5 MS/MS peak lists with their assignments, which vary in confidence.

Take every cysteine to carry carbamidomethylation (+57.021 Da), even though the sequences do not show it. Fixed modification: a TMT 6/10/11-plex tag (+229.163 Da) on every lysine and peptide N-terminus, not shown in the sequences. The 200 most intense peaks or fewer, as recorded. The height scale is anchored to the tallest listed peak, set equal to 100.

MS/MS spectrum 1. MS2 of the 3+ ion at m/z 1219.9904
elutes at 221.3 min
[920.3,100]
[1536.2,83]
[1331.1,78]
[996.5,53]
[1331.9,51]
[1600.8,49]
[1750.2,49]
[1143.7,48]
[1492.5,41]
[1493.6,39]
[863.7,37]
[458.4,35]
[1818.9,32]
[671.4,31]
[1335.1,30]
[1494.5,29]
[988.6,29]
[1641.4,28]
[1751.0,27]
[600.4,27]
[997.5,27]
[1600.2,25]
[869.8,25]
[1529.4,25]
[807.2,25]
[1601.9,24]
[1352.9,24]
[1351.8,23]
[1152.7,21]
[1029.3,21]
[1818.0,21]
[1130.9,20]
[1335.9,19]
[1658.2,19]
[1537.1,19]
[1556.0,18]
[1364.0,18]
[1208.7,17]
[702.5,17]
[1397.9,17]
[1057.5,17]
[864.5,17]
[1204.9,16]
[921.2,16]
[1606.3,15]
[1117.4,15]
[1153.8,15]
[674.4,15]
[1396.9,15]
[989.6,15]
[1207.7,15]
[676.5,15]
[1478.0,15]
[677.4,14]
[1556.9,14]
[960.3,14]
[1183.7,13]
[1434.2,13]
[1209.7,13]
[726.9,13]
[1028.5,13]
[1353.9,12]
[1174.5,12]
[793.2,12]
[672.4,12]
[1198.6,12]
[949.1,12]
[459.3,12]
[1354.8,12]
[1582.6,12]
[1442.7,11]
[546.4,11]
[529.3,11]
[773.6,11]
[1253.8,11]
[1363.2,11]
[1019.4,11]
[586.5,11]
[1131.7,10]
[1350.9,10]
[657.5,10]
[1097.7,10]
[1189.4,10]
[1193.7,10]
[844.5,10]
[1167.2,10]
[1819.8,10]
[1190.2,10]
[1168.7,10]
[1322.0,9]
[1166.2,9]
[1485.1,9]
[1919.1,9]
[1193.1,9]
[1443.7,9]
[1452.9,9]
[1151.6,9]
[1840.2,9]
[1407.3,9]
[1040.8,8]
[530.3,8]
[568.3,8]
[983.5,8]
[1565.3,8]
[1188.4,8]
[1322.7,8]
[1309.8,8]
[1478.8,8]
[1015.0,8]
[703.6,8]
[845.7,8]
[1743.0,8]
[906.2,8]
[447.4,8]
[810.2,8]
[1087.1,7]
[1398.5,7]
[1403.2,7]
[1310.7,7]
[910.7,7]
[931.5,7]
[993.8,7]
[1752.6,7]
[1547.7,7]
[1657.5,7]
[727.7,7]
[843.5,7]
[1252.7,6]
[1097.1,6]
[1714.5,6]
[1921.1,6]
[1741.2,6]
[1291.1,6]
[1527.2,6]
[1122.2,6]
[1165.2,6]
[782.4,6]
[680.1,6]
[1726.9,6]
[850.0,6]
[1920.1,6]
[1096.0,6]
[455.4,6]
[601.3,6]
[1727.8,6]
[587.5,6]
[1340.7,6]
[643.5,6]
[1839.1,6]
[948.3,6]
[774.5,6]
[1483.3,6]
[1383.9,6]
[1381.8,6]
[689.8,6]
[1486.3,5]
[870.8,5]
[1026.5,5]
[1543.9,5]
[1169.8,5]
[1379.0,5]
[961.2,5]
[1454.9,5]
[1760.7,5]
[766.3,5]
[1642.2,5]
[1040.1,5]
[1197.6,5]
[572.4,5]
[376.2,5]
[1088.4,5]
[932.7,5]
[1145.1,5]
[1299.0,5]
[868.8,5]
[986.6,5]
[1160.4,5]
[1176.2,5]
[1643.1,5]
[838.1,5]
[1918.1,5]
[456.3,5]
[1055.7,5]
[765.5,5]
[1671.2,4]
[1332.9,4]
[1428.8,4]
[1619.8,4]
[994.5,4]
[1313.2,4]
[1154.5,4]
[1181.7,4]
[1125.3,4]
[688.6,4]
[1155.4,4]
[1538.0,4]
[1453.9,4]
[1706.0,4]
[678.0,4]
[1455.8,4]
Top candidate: IDAAAPLDKVCLIGCGFSTGYGSAVQ[Deamidated]VAK at M+1 55%; else IDAAAPLDKVCLIGCGFSTGYGSAVQVAK at M+2 35%
A deamidated peptide is hard to tell from a heavier isotope of the unmodified one.
Peaks accounted for, assuming the first:
- 447.4: y2
- 458.4: b2
- 459.3: b2 isotope
- 529.3: b3
- 546.4: y3
- 600.4: b4
- 601.3: b4 isotope
- 657.5: y4-H2O
- 671.4: b5
- 672.4: b5 isotope
- 807.2: b11^2
- 863.7: b12^2
- 920.3: b13^2
- 989.6: y8
- 996.5: b8 or y24^3
- 1028.5: b15^2
- 1130.9: b17^2
- 1143.7: y20-H2O^2
- 1152.7: y9
- 1153.8: y9 isotope
- 1174.5: b18^2
- 1209.7: y10
- 1331.1: y21^2
- 1335.1: b21^2
- 1363.2: b22^2
- 1397.9: y12 or b23-H2O^2
- 1452.9: b10
- 1453.9: b10 isotope
- 1529.4: y25^2
- 1600.8: y27^2
- 1641.4: b28^2
- 1658.2: y28^2
- 1818.9: y16
- 1819.8: y16 isotope
- 1839.1: b13

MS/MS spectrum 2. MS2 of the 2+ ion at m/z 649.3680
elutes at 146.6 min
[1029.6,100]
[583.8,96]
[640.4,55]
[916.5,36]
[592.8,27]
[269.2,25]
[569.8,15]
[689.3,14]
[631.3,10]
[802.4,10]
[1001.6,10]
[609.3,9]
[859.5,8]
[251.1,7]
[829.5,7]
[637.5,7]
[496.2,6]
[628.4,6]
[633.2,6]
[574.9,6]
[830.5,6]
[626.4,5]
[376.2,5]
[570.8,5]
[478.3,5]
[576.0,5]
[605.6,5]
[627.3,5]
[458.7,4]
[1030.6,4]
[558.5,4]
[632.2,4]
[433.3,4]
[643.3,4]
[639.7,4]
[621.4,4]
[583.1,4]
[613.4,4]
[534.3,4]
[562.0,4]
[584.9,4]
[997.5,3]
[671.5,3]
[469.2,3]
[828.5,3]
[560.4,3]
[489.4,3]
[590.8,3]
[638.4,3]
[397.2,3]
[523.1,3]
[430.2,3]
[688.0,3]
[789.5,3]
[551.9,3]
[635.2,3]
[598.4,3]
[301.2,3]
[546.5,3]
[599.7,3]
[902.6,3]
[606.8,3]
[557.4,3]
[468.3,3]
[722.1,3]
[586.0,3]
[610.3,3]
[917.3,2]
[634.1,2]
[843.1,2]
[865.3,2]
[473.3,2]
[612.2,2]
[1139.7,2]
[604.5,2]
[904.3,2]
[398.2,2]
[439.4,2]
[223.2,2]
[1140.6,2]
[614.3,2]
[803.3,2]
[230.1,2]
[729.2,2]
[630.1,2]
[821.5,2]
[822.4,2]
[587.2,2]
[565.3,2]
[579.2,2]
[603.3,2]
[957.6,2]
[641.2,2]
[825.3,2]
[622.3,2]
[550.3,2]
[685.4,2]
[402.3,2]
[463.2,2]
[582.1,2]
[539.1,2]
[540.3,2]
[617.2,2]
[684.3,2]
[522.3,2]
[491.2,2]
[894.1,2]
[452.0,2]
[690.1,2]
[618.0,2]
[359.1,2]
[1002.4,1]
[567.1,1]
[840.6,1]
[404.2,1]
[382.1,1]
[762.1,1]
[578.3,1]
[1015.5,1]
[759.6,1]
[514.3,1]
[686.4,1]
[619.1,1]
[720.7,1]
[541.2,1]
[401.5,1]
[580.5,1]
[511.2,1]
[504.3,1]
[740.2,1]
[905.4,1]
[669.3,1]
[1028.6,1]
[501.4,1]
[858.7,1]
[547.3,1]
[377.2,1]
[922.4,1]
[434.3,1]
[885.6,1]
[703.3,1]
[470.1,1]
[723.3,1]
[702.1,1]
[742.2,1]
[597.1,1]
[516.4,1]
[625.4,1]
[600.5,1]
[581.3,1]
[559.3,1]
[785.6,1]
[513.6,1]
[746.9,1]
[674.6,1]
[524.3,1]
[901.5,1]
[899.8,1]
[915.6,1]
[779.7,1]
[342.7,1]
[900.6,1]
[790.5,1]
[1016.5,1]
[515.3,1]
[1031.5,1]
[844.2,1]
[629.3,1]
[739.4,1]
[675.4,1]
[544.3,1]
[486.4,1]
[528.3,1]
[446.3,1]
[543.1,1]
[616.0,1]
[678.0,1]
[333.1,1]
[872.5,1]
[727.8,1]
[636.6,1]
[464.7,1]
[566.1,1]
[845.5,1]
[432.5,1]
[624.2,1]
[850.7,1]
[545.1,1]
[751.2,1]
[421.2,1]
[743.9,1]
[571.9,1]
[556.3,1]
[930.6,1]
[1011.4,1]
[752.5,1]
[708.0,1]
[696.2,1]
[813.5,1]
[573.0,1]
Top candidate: ATASELGGIHL 99%
Peaks accounted for:
- 251.1: y2-H2O
- 269.2: y2
- 301.2: b1
- 439.4: y4
- 473.3: b3
- 496.2: y5
- 560.4: b4
- 583.8: b10^2
- 609.3: y6
- 610.3: y6 isotope
- 640.4: parent-H2O^2
- 689.3: b5
- 690.1: b5 isotope
- 802.4: b6
- 803.3: b6 isotope
- 859.5: b7
- 916.5: b8
- 917.3: b8 isotope
- 997.5: y10
- 1001.6: a9
- 1029.6: b9
- 1030.6: b9 isotope

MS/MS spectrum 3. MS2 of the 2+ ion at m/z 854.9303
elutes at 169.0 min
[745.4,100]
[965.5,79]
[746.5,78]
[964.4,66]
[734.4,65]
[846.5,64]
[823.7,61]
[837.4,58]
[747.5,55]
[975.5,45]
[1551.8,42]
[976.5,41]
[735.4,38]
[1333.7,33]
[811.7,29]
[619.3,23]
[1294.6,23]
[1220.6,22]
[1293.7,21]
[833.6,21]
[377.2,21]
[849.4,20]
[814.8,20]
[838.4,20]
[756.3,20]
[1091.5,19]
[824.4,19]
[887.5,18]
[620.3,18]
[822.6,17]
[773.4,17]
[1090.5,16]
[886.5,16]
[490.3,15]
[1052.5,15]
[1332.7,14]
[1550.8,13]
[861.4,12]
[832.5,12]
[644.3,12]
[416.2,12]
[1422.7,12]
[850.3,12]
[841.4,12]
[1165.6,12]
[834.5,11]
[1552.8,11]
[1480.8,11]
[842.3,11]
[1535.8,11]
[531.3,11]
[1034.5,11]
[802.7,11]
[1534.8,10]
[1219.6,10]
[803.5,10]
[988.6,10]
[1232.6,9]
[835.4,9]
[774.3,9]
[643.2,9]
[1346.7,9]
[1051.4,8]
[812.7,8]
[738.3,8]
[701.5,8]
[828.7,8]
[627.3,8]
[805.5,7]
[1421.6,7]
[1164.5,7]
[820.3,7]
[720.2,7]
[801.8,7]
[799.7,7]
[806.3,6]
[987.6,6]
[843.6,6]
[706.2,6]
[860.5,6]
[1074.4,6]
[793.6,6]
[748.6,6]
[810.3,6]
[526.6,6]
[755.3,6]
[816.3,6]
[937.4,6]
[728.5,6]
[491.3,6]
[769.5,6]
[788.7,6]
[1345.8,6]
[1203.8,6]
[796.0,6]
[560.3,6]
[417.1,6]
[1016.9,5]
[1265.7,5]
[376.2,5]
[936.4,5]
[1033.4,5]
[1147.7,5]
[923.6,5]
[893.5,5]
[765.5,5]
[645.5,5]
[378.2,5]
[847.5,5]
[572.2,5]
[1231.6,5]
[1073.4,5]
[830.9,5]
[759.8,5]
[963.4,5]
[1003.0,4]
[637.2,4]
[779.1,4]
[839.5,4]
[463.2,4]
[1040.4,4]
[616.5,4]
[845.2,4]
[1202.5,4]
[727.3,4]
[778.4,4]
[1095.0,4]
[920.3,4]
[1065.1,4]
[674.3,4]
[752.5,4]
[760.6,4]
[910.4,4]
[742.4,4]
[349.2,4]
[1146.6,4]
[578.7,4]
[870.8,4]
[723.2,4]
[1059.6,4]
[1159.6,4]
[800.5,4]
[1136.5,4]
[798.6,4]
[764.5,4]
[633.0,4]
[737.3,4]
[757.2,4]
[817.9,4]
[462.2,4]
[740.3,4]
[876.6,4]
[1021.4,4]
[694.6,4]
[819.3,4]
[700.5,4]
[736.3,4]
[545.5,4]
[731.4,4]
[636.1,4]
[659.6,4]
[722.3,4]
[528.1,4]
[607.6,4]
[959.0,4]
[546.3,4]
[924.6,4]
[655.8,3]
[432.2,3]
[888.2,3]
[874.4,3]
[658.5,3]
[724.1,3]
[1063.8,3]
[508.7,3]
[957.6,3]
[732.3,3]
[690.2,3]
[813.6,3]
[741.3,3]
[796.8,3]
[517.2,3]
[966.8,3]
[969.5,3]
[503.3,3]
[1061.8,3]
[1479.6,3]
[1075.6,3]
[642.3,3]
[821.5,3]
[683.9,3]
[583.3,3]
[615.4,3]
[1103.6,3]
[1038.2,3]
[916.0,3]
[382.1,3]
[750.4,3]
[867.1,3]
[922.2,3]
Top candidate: FLEDDDSLEQIR 99%
Peaks accounted for:
- 349.2: a1
- 377.2: b1
- 378.2: b1 isotope
- 416.2: y3
- 490.3: b2
- 491.3: b2 isotope
- 619.3: b3
- 658.5: y5
- 734.4: b4
- 735.4: b4 isotope
- 745.4: y6
- 849.4: b5
- 850.3: b5 isotope
- 860.5: y7
- 964.4: b6
- 975.5: y8
- 1033.4: b7-H2O
- 1051.4: b7
- 1073.4: y9-NH3
- 1090.5: y9
- 1164.5: b8
- 1202.5: y10-NH3
- 1219.6: y10
- 1293.7: b9
- 1332.7: y11
- 1421.6: b10
- 1534.8: b11
- 1535.8: b11 isotope

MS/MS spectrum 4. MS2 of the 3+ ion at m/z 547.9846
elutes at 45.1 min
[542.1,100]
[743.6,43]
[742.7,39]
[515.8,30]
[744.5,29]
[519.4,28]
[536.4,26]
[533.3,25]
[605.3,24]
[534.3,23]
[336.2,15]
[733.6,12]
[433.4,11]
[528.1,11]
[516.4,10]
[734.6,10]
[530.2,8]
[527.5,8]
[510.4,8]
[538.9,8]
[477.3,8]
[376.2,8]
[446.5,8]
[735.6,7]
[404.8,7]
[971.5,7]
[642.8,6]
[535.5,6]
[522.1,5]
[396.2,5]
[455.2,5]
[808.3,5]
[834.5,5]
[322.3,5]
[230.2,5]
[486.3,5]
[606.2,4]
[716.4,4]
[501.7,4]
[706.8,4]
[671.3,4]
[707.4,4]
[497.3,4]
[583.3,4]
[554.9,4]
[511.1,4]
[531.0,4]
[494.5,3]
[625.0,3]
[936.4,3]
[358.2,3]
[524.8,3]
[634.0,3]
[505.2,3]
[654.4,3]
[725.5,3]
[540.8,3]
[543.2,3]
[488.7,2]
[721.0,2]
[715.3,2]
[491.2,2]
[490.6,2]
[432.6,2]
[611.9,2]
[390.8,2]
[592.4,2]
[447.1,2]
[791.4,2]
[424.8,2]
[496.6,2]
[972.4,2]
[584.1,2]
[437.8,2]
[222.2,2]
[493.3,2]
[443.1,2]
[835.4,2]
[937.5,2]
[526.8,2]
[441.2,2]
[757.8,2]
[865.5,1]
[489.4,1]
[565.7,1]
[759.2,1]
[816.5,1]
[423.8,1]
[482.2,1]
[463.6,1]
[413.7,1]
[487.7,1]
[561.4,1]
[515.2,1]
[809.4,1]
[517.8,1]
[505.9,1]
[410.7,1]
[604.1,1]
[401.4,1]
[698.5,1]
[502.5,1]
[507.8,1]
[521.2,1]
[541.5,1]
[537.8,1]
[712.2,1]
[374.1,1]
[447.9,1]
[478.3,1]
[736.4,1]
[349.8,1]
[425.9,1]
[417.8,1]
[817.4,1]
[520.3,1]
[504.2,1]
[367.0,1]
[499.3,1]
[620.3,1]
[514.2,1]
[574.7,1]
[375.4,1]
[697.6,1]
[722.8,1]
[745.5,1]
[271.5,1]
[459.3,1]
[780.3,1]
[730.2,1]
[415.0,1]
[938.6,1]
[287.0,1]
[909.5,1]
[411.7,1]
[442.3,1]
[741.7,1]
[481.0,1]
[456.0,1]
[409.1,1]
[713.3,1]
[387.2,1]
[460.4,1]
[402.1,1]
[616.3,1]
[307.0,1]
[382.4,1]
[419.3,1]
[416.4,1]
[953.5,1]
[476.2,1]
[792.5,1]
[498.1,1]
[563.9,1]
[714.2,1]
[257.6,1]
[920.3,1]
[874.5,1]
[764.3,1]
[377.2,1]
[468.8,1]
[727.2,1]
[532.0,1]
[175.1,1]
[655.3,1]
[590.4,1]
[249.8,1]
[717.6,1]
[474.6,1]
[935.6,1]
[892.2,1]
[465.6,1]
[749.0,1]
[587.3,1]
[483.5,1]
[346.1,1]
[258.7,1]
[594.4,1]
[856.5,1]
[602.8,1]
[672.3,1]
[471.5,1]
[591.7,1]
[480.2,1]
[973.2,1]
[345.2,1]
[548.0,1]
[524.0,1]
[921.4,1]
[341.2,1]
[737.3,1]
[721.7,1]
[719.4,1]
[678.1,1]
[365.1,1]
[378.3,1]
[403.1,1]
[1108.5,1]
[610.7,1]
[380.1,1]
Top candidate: GRVEHTQAGTK 99%
Peaks accounted for:
- 336.2: b4^2
- 376.2: y1
- 377.2: y1 isotope
- 404.8: b5^2
- 455.2: b6^2
- 477.3: y2
- 478.3: y2 isotope
- 486.3: y7^2
- 510.4: b7-H2O^2
- 519.4: b7^2
- 534.3: y3
- 542.1: parent-H2O^3
- 554.9: b8^2
- 583.3: b9^2
- 605.3: y4
- 606.2: y4 isotope
- 654.4: b4-NH3
- 655.3: b4-NH3 isotope
- 671.3: b4
- 672.3: b4 isotope
- 716.4: y5-NH3
- 733.6: y5
- 834.5: y6
- 835.4: y6 isotope
- 971.5: y7
- 972.4: y7 isotope

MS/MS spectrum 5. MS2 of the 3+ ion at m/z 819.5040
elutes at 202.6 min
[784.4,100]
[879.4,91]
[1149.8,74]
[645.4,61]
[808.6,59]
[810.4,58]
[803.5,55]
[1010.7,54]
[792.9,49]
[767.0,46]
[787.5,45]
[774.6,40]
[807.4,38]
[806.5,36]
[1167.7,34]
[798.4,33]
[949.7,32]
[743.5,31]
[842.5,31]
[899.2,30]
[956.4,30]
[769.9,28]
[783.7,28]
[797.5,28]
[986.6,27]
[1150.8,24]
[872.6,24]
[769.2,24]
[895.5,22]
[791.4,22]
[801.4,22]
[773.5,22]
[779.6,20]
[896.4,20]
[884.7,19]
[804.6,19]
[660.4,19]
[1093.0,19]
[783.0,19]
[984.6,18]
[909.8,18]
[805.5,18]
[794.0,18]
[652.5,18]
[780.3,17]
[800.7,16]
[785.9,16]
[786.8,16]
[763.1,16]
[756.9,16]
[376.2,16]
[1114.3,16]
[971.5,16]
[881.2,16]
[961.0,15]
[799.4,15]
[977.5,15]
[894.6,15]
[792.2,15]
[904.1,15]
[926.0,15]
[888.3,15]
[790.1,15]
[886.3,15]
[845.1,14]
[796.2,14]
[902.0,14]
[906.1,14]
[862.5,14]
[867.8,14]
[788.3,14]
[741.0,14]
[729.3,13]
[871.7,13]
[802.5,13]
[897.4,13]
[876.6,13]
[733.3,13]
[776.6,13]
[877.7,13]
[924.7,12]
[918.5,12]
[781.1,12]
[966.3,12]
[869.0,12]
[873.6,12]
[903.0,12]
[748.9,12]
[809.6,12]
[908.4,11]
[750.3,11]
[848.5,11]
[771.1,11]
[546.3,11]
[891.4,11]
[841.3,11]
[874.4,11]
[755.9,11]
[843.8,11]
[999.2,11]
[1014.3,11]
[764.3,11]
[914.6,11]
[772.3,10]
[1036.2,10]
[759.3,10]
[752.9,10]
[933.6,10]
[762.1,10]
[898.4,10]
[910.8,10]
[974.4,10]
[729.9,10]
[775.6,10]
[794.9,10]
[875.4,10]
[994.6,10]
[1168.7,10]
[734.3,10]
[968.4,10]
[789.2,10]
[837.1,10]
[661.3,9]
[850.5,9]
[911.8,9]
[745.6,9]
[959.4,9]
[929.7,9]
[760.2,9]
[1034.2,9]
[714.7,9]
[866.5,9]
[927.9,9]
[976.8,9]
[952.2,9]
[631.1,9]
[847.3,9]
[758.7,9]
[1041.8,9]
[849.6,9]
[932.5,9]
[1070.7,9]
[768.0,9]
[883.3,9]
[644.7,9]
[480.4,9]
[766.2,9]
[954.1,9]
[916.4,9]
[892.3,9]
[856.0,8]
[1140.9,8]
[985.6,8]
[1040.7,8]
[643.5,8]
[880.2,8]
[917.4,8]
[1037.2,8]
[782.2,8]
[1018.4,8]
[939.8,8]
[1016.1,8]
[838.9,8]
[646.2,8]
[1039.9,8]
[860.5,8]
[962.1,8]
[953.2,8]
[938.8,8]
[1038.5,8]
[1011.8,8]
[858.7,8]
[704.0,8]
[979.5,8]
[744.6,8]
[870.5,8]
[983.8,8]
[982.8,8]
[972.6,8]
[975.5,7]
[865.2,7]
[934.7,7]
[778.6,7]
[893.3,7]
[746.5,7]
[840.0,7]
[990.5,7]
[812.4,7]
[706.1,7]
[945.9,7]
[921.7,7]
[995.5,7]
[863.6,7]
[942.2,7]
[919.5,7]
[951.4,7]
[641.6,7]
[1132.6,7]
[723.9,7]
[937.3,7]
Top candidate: SLQMGWKPVVVINGLK 99%
Peaks accounted for:
- 376.2: y1
- 546.3: y3
- 645.4: b7^2
- 660.4: y4
- 661.3: y4 isotope
- 743.5: b9^2
- 773.5: y5
- 792.9: b10^2
- 842.5: b11^2
- 872.6: y6
- 873.6: y6 isotope
- 884.7: y12^2
- 899.2: b12^2
- 932.5: b6
- 971.5: y7
- 972.6: y7 isotope
- 1014.3: y14^2
- 1070.7: y8 or y15^2
- 1167.7: y9
- 1168.7: y9 isotope

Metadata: Source organism: Rattus norvegicus. Experimental condition: strain: Han Wistar (RjHan:WI); time: 12 weeks on diet; diet: CDAA and CSAA animals mixed in one TMT plex. The enzyme used for digestion was trypsin. The spectra come from Orbitrap Fusion Lumos, and fragmentation was by CID. Fragments were measured at unit resolution, so match them within 0.5 m/z.